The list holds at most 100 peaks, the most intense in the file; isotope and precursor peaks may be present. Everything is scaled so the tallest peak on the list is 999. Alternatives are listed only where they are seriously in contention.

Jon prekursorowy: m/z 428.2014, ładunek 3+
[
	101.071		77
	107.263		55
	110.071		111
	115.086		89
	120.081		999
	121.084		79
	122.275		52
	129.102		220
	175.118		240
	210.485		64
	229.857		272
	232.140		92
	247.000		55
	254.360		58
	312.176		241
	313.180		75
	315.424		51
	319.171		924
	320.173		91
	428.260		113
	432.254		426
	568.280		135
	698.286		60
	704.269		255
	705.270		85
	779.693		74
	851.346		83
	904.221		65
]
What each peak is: 175.118 is y1 +R, 232.140 is y2 +G, 319.171 is y3 +S, 432.254 is y4 +I, 704.269 is b6, 851.346 is b7 +F, 120.081 is F immonium, 121.084 is F immonium M+1, 320.173 is y3 M+1, 705.270 is b6 M+1
Peptide call: KEEDSDFISGR [near certain, 99%]
Modifications: none
Calculated monoisotopic mass: 1281.5837 Da
Intensity explained: 64%
Bonds covered: 5 of 10
Source protein: Msx2-interacting protein (SPEN, Q96T58)
Protein positions: 1549-1559
Neutral mass: 1281.582 Da
Order not fixed by the main ion series: K1-D6

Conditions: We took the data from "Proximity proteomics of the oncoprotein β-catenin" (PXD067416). Taxon: Homo sapiens. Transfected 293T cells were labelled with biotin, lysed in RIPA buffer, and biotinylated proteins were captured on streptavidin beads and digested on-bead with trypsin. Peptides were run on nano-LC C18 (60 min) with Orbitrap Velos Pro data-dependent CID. The peptides come from proteins digested with trypsin. Note that the data were acquired on LTQ Orbitrap Velos with HCD fragmentation.